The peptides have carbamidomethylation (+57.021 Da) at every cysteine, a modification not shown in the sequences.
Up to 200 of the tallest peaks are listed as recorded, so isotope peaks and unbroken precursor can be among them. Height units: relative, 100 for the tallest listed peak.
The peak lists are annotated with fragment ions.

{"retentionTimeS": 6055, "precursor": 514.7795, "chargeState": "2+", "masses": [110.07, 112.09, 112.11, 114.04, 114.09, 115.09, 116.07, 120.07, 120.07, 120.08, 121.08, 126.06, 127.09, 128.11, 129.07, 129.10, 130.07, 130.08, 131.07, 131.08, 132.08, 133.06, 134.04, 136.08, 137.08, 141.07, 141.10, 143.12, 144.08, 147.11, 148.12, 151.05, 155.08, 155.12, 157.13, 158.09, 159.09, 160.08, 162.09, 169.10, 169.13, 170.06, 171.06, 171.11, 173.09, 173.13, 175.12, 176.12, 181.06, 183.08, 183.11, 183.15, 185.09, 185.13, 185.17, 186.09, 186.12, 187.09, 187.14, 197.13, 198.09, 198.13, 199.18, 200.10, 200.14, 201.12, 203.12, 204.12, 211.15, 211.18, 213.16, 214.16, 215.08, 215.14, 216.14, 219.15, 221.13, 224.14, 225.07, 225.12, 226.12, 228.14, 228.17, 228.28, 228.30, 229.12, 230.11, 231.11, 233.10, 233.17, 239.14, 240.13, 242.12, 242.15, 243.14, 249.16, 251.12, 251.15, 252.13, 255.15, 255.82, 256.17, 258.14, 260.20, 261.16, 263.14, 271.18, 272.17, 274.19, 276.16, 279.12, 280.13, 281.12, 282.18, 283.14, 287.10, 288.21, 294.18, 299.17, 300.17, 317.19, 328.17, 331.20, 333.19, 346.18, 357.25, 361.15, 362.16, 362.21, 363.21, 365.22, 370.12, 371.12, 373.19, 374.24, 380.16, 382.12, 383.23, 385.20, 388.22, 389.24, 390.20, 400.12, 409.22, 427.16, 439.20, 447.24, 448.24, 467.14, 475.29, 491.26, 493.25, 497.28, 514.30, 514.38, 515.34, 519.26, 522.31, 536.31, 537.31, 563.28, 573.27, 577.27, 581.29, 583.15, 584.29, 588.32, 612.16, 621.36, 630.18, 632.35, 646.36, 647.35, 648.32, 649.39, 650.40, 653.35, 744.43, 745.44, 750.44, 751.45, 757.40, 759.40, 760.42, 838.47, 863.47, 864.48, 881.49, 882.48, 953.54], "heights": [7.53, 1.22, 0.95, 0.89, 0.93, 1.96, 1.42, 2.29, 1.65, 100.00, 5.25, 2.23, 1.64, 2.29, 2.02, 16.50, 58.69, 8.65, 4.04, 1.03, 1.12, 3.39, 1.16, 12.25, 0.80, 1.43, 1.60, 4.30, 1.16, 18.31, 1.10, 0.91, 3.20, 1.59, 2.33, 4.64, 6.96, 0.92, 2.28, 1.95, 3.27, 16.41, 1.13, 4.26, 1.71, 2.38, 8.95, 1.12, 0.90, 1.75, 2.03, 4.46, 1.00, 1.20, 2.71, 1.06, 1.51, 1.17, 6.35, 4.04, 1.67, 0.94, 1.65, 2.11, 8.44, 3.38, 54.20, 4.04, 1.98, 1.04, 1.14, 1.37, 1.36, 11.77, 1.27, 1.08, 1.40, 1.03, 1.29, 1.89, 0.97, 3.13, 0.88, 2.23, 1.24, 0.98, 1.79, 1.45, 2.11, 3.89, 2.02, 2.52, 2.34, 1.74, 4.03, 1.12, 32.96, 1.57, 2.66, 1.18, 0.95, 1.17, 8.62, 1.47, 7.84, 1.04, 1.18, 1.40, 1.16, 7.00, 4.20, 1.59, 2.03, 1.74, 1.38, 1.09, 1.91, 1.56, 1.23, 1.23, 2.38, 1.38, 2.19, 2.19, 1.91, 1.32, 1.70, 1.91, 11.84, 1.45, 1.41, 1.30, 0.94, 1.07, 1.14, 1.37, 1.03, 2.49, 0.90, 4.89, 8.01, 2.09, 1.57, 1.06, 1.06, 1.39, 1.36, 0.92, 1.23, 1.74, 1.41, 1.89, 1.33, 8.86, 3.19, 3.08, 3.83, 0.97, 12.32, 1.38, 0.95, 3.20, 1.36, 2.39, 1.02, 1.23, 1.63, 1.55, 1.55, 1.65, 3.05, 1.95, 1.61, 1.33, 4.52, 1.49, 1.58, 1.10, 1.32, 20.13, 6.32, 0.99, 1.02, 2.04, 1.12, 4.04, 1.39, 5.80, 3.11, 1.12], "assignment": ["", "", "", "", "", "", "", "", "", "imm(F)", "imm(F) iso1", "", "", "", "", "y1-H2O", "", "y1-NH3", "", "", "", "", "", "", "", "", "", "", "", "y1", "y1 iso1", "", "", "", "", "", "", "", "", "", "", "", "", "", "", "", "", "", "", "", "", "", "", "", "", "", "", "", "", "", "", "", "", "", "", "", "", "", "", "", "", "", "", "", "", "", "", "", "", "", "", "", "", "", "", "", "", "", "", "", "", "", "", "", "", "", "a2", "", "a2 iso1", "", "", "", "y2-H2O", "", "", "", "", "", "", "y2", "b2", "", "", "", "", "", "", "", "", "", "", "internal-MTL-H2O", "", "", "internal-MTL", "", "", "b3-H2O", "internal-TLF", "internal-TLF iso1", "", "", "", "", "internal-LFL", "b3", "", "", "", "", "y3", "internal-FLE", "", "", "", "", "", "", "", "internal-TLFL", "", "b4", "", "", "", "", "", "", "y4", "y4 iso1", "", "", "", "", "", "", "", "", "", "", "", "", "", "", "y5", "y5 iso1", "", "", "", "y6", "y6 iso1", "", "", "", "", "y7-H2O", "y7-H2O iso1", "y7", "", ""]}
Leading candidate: FMTLFLEK 99%
Modifications: none | Formula: C50H77N9O12S | Calculated mass: 1027.5412 Da | Precursor mass error: +3.1 ppm | Matched intensity: 39% | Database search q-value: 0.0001 | Source protein: MPN domain-containing protein (A0A8R2HSA5) | Position in protein: 73-80 | Protein's organism: Bombyx mori

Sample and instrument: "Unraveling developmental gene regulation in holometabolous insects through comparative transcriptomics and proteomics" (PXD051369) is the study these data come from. The sample derives from Bombyx mori. Proteolytic enzyme: trypsin. Spectra were recorded on Orbitrap Exploris 480 using HCD fragmentation.